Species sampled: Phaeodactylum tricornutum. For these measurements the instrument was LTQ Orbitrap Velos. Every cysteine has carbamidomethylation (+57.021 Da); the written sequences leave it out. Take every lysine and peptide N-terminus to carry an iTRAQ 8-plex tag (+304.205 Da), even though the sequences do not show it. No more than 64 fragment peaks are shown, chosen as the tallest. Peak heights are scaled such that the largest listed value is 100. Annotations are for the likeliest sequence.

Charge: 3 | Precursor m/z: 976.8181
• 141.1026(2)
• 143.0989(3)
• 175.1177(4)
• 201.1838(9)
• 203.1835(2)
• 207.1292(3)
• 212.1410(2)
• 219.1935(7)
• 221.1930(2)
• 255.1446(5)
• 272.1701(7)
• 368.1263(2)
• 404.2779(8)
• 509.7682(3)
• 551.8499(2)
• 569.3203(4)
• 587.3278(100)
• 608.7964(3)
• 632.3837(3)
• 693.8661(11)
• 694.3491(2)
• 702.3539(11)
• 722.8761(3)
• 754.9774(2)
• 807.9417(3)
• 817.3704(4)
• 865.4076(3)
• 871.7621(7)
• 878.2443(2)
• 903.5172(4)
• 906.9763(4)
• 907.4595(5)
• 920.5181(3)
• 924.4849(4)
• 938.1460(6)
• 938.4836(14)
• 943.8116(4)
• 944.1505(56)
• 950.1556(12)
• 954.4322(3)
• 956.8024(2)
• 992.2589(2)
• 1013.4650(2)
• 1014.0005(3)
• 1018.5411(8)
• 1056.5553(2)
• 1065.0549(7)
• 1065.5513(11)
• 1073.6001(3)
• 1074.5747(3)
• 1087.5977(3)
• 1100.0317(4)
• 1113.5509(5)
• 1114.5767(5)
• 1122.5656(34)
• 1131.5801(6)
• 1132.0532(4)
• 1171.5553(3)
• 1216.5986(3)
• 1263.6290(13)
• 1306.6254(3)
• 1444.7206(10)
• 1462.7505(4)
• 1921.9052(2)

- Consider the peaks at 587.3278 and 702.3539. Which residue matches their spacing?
  The separation is 115.0261, consistent with aspartate (D) at residue mass 115.0269.

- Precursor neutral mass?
  It is 2927.432 Da, since (m/z − 1.00728) × 3 gives that value.

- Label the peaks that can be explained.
  175.1177: y1
272.1701: y2
587.3278: y5
702.3539: y6
817.3704: y7
954.4322: y8
693.8661: y9²⁺
807.9417: y11²⁺
1013.4650: y14²⁺
404.2779: b1
632.3837: b3
903.5172: b5
1018.5411: b6
509.7682: b6²⁺
1171.5553: b14²⁺
255.1446: y2-NH3
906.9763: y13-H3PO4²⁺
1100.0317: y16-H3PO4²⁺
1216.5986: b8-H3PO4
608.7964: b8-H3PO4²⁺
1444.7206: b10-H3PO4
722.8761: b10-H3PO4²⁺
1065.0549: b13-H3PO4²⁺
1122.5656: b14-H3PO4²⁺
944.1505: precursor-H3PO4³⁺
1065.5513: b13-H3PO4²⁺ M+1

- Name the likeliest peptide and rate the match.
  VLDRDDS(+79.97)ELDKHDDPFAPR
P(correct): 0.99

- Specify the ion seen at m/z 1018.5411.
  The ion b6 accounts for m/z 1018.5411: the first 6 residues (VLDRDD), charge 1+.

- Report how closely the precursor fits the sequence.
  Taking 976.8165 as the calculated m/z, the error equals +1.7 ppm.